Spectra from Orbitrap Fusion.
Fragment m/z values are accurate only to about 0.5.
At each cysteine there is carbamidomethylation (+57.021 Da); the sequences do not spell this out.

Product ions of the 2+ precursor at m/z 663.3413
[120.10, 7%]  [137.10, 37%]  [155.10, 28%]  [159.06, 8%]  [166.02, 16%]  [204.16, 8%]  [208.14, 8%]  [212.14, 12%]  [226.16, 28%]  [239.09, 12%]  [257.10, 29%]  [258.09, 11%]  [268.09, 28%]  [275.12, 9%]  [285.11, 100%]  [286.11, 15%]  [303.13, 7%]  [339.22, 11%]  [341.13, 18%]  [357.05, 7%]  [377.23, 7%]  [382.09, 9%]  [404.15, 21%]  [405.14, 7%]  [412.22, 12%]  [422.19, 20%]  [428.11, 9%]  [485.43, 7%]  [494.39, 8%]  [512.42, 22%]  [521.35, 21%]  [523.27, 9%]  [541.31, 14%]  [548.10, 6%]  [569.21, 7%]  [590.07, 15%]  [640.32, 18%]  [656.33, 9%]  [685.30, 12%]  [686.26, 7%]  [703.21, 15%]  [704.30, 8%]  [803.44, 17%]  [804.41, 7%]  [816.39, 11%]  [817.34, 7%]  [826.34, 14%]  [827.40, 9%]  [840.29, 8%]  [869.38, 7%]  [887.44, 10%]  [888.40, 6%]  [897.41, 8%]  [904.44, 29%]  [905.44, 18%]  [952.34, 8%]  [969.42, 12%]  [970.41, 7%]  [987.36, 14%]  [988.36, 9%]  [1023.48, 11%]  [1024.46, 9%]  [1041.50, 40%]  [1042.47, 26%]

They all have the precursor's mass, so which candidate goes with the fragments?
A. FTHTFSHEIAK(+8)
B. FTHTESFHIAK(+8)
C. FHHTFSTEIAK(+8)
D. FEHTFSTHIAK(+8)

Best fit: C
Counting the matched b and y ions gives 7 for A, 7 for B, 15 for C and 6 for D.

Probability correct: 0.99
Annotated peaks:
ion	m/z
b2	285.11
y9	1041.50
y1-H2O	137.10
a2	257.10
y8	904.44
y1	155.10
y2	226.16
y9 isotope	1042.47
b3-H2O	404.15
y9++	521.35
b3	422.19
y8 isotope	905.44
y7	803.44
y10++	590.07
b8	987.36
b8-H2O	969.42
y9-H2O	1023.48
y3	339.22
y8-NH3	887.44
b4	523.27
y6	656.33
b8 isotope	988.36
b8++	494.39
y2-H2O	208.14
b7-H2O	840.29
y7 isotope	804.41
y5	569.21
y8-NH3 isotope	888.40